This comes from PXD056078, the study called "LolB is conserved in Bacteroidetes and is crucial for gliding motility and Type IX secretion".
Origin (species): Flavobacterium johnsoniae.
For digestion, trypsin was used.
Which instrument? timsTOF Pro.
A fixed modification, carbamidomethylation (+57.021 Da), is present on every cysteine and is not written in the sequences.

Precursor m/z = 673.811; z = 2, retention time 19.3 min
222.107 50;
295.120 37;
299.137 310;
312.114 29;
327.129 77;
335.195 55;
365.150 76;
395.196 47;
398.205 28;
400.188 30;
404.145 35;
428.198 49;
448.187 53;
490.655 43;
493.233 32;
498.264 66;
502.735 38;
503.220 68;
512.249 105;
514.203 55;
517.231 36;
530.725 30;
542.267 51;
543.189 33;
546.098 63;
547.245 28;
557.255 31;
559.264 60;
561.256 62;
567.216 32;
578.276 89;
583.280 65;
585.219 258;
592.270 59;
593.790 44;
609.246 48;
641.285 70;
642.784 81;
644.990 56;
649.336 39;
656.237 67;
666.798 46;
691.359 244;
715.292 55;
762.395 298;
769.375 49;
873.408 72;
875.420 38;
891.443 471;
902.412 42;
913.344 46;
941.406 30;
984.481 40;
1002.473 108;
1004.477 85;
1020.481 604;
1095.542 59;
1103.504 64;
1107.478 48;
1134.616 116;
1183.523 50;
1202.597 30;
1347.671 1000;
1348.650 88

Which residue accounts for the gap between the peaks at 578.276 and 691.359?
Gap of 113.083 observed, consistent with residue mass 113.084 for leucine or isoleucine (L/I).

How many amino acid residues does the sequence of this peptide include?
The peptide has 11 residues.

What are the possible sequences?
YYEEAINETSK (99%)

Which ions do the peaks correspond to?
* 299.137 = a2
* 327.129 = b2
* 335.195 = y3
* 561.256 = y5-NH3
* 567.216 = b4-H2O
* 578.276 = y5
* 583.280 = y10-H2O²⁺
* 585.219 = b4
* 592.270 = y10²⁺
* 691.359 = y6
* 762.395 = y7
* 891.443 = y8
* 1002.473 = y9-H2O
* 1020.481 = y9

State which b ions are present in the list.
b2 and b4.

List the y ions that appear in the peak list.
y3, y5, y6, y7, y8, y9 and y10.